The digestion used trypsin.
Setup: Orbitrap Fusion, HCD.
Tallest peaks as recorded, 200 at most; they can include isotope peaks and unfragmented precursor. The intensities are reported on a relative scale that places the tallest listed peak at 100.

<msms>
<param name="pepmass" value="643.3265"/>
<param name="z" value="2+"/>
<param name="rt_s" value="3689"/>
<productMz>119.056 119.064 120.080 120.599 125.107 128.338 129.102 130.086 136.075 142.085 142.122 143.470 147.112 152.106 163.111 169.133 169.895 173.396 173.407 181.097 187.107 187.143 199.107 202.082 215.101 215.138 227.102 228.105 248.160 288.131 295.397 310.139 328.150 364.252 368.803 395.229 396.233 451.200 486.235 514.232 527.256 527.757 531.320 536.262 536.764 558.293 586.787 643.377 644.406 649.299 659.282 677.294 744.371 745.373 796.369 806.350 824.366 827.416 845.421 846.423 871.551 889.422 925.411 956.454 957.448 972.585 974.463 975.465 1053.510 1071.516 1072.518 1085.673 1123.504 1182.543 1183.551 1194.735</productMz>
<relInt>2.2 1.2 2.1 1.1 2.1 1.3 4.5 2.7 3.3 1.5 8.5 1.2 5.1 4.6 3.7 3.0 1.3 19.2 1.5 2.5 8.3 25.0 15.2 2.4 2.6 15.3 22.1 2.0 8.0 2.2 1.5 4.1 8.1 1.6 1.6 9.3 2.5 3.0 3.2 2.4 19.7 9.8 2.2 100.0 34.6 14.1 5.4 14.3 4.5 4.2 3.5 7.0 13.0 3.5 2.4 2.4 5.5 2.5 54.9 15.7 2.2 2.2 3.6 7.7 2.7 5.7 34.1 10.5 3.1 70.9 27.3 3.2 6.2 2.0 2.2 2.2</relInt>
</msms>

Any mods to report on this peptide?
No.

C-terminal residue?
It is lysine (K).

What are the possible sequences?
LTPETWYFTK (0.99)

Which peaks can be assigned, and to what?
{"147.112": "y1", "248.160": "y2", "395.229": "y3", "558.293": "y4", "744.371": "y5", "845.421": "y6", "974.463": "y7", "1071.516": "y8", "536.262": "y8++", "586.787": "y9++", "215.138": "b2", "129.102": "y1-H2O", "130.086": "y1-NH3", "827.416": "y6-H2O", "956.454": "y7-H2O", "1053.510": "y8-H2O", "527.256": "y8-H2O++", "187.143": "a2", "181.097": "internal TP-H2O", "199.107": "internal TP", "227.102": "internal PE", "310.139": "internal TPE-H2O", "328.150": "internal TPE", "451.200": "internal TWY", "514.232": "internal PETW", "677.294": "internal PETWY", "824.366": "internal PETWYF", "120.080": "immonium F", "136.075": "immonium Y", "228.105": "internal PE 13C", "396.233": "y3 13C", "527.757": "y8-H2O++ 13C", "536.764": "y8++ 13C", "745.373": "y5 13C", "846.423": "y6 13C", "975.465": "y7 13C", "1072.518": "y8 13C"}

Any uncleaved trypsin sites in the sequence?
No, none.

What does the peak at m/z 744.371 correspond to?
The peak at m/z 744.371 is assigned to y5, which represents the last 5 residues (WYFTK), charge 1+.

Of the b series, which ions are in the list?
b2.

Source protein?
Periplasmic oligopeptide-binding protein (oppA, A0A0D8FXN5), residues 617 to 626.